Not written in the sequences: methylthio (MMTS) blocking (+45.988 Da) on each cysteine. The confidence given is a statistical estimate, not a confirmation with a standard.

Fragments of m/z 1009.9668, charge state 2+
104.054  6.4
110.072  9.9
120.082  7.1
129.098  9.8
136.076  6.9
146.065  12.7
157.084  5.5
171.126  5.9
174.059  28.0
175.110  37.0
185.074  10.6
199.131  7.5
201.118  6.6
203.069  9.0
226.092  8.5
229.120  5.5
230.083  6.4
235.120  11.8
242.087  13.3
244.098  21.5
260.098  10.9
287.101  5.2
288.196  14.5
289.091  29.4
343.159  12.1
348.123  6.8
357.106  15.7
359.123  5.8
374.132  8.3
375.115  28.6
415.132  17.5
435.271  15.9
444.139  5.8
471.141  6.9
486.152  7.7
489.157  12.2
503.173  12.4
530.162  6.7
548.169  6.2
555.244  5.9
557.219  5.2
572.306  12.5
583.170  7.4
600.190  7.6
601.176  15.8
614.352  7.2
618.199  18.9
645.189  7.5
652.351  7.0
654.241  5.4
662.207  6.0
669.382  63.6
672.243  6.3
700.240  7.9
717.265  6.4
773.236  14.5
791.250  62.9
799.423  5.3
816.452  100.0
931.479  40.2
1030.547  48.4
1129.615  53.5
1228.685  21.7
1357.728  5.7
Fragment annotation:
435.271: y3 +FIR
669.382: y5 +PH
816.452: y6 +F
931.479: y7 +D
1030.547: y8 +V
1129.615: y9 +V
1228.685: y10 +V
1357.728: y11 +E
174.059: b1 +(ac)-M
548.169: b5
662.207: b6 +N
791.250: b7 +E
652.351: y5-NH3
799.423: y6-NH3
415.132: b4-H2O
645.189: b6-NH3
773.236: b7-H2O
146.065: a1
348.123: a3
203.069: internal DS
229.120: internal EV
235.120: internal PH
287.101: internal GDN
343.159: internal NEV
374.132: internal SGDN
375.115: internal DSGD
104.054: Imm-M
110.072: Imm-H
120.082: Imm-F
Candidates, best first: {"(ac)-MDSGDNEVVVDFPHFIR": "99%"}
Elemental formula: C89H131N23O29S | Precursor error: -0.7 ppm | Matched intensity: 63% | Bonds covered: 10 of 16 | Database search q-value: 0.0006 | Residues the ladder does not order: D2-D5, P13-H14, F15-R17

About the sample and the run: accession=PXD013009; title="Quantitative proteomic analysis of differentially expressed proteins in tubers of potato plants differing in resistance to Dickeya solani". Taxonomy: Solanum tuberosum. Sample conditions: material: tuber tissue. Protease for the digest: trypsin. Instrument of acquisition: Q Exactive.